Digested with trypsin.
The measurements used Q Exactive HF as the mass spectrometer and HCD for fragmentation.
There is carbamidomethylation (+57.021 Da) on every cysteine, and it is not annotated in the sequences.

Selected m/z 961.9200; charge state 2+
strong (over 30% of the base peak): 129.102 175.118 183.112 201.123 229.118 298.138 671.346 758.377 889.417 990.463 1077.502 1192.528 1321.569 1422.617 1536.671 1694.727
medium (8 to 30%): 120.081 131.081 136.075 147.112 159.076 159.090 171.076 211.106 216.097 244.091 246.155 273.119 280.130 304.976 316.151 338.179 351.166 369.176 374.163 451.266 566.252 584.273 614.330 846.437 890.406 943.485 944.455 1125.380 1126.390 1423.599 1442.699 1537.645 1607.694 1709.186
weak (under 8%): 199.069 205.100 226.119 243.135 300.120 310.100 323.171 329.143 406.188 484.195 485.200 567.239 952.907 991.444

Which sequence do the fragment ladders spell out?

The precursor at m/z 961.9200, charge 2+, has a neutral mass of 1921.825 Da.

Series: y; read from: C-terminus; start: water plus a proton (19.018):
y1 175.118: +156.100 = R
y2 338.179: +163.061 = Y
y3 451.266: +113.087 = L/I
y4 614.330: +163.064 = Y
y5 671.346: +57.016 = G
y6 758.377: +87.031 = S
y7 889.417: +131.040 = M
y8 990.463: +101.046 = T
y9 1077.502: +87.039 = S
y10 1192.528: +115.026 = D
y11 1321.569: +129.041 = E
y12 1422.617: +101.048 = T
y13 1536.671: +114.054 = N
y14 1607.694: +71.023 = A
y15 1694.727: +87.033 = S
From the final y ion to the whole peptide (MH+): 228.11 = perhaps D + L/I, or E + V, or M + P, or N + N (order unknown)

b ions read from the N-terminal end; the starting point is a proton (1.007):
b2 229.118: +228.111 = perhaps D + L/I, or E + V, or M + P (order unknown)
b3 316.151: +87.033 = S

From these steps alone: [228.111]SANTEDSTMSGYLYR. Each L may be isoleucine.

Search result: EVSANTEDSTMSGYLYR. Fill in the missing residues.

228.111: EV, 228.111 by calculation
Its calculated mass is 1921.836 Da, and the precursor gives 1921.825.

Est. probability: 99%
Peak annotations: y1+ at 175.118, y2+ at 338.179, y3+ at 451.266, y4+ at 614.330, y5+ at 671.346, y6+ at 758.377, y7+ at 889.417, y8+ at 990.463, y9+ at 1077.502, y10+ at 1192.528, y11+ at 1321.569, y12+ at 1422.617, y13+ at 1536.671, y14+ at 1607.694, y15+ at 1694.727, b2+ at 229.118, b3+ at 316.151, b2-H2O+ at 211.106, b3-H2O+ at 298.138, b4-H2O+ at 369.176, b5-NH3+ at 484.195, b6-H2O+ at 584.273, a2+ at 201.123, p-H2O++ at 952.907, internal SA-CO at 131.081, internal SA at 159.076, internal NT at 216.097, internal SAN at 273.119, immonium Y at 136.075